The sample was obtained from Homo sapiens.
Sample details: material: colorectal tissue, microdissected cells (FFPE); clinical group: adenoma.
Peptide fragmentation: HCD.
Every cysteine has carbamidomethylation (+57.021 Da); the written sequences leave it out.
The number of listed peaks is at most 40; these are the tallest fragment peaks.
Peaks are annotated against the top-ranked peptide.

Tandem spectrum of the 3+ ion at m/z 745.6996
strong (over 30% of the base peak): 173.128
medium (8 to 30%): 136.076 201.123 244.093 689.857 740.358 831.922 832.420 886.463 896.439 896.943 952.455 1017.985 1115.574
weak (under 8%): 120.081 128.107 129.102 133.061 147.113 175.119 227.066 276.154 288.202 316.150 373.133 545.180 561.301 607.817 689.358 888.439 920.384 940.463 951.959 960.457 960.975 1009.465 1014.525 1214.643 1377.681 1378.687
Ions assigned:
y(1): 147.113
y(2): 276.154
y(4): 561.301
y(7): 886.463
y(8): 1014.525
y(9): 1115.574
y(10): 1214.643
y(10)²⁺: 607.817
y(11): 1377.681
y(11)²⁺: 689.358
y(14)²⁺: 831.922
y(15)²⁺: 896.439
y(16)²⁺: 960.457
y(17)²⁺: 1017.985
b(2): 201.123
b(3): 316.150
y(1)-H2O: 129.102
y(16)-NH3²⁺: 951.959
y(17)-NH3²⁺: 1009.465
a(2): 173.128
internal DQ: 244.093
internal DQE: 373.133
internal PLDREE: 740.358
Y immonium: 136.076
y(11)²⁺ iso1: 689.857
y(14)²⁺ iso1: 832.420
y(15)²⁺ iso1: 896.943
y(16)-NH3²⁺ iso1: 952.455
y(11) iso1: 1378.687
Match: SIDQEGDIYVTQPLDREEK
Confidence in the match: very high
Modified residues: none
Formula: C95H151N25O37
Calculated mass: 2234.0703 Da
Error: +3.0 ppm
Share of listed intensity explained: 89%
Backbone bonds with an ion: 12 of 18
Source protein: Cadherin-17 (CDH17, Q12864)
Observed mass: 2234.077 Da
Order not shown by the fragments: S1-I2, G6-I8, P13-D15, R16-E17